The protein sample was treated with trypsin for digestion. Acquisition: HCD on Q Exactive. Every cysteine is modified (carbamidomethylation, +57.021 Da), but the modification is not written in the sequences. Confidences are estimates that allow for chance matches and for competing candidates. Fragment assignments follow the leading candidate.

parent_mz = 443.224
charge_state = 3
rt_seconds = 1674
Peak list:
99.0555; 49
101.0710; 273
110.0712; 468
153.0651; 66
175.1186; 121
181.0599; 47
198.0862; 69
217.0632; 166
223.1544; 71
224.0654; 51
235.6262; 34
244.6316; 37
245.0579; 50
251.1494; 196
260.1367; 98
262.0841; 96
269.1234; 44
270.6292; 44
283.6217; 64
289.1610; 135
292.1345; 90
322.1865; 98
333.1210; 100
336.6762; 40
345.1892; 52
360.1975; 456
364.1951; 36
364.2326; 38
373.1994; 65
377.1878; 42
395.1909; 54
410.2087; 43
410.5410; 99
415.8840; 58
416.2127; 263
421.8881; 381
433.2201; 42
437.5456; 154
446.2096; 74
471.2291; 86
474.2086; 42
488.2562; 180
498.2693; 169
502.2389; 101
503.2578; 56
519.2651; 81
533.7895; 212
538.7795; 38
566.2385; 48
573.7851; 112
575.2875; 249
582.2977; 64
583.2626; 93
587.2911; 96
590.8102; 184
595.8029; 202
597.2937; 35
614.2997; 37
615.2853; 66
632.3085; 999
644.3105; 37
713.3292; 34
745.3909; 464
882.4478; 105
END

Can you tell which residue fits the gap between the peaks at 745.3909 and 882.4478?
The residue mass of histidine (H) is 137.0589, which matches the gap of 137.0569.

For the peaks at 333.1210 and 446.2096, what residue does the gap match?
That is a gap of 113.0886, so it matches leucine or isoleucine (L/I) (residue mass 113.0841).

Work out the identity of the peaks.
- 175.1186: y1 +R
- 289.1610: y2 +N
- 360.1975: y3 +A
- 488.2562: y4 +Q
- 244.6316: y4++
- 575.2875: y5 +S
- 632.3085: y6 +G
- 745.3909: y7 +L
- 373.1994: y7++
- 882.4478: y8 +H
- 498.2693: y9++ +L
- 533.7895: y10++ +A
- 590.8102: y11++ +N
- 262.0841: b2 +M[+15.9949]N
- 333.1210: b3 +A
- 446.2096: b4 +L
- 583.2626: b5 +H
- 292.1345: b5++
- 377.1878: b7++ +LG
- 471.2291: y4-NH3
- 614.2997: y6-H2O
- 615.2853: y6-NH3
- 364.1951: y7-H2O++
- 433.2201: y8-NH3++
- 582.2977: y11-NH3++
- 198.0862: b2-CH4SO
- 245.0579: b2-NH3
- 269.1234: b3-CH4SO
- 519.2651: b5-CH4SO
- 566.2385: b5-NH3
- 283.6217: b5-NH3++
- 421.8881: p-CH4SO+++
- 437.5456: p-NH3+++
- 223.1544: internal LH-CO
- 251.1494: internal LH
- 322.1865: internal ALH
- 364.2326: internal LHL
- 101.0710: imm. Q
- 110.0712: imm. H

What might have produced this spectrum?
M[+15.9949]NALHLGSQANR 99%